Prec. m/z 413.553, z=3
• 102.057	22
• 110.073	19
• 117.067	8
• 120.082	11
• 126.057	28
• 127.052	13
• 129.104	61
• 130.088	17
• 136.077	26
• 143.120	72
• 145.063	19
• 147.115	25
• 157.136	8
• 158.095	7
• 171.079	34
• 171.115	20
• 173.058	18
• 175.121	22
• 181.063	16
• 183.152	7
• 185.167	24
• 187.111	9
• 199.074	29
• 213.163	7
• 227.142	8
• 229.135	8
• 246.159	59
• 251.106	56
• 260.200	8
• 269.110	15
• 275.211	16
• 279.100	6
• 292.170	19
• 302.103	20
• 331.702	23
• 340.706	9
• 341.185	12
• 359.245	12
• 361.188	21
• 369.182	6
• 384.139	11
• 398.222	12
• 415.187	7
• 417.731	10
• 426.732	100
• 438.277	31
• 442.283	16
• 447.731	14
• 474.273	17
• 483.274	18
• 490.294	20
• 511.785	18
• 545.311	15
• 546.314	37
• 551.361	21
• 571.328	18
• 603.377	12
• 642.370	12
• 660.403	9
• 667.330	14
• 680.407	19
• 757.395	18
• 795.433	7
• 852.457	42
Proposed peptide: ESGLGDEIYKK, 50% or ESGIGDEIYKK, 50%
Leucine and isoleucine cannot be told apart here.
Neutral mass: 1237.637 Da
Peak labels (first sequence):
102.057 → a1
129.104 → y1-H2O
130.088 → y1-NH3
136.077 → Y immonium
147.115 → y1
199.074 → b2-H2O
275.211 → y2
302.103 → internal GDE
331.702 → y5-H2O 2+
340.706 → y5 2+
369.182 → b4-H2O
398.222 → y6 2+
415.187 → internal LGDE
417.731 → y7-H2O 2+
426.732 → y7 2+
438.277 → y3
474.273 → y8-H2O 2+
483.274 → y8 2+
511.785 → y9 2+
551.361 → y4
680.407 → y5
795.433 → y6
852.457 → y7

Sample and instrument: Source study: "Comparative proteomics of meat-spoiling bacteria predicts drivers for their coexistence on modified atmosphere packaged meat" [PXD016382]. Sample details: material: bacterial cells; medium: meat simulation medium; time: exponential growth phase. Cleaved with trypsin. Which instrument and fragmentation? Q Exactive HF-X and HCD.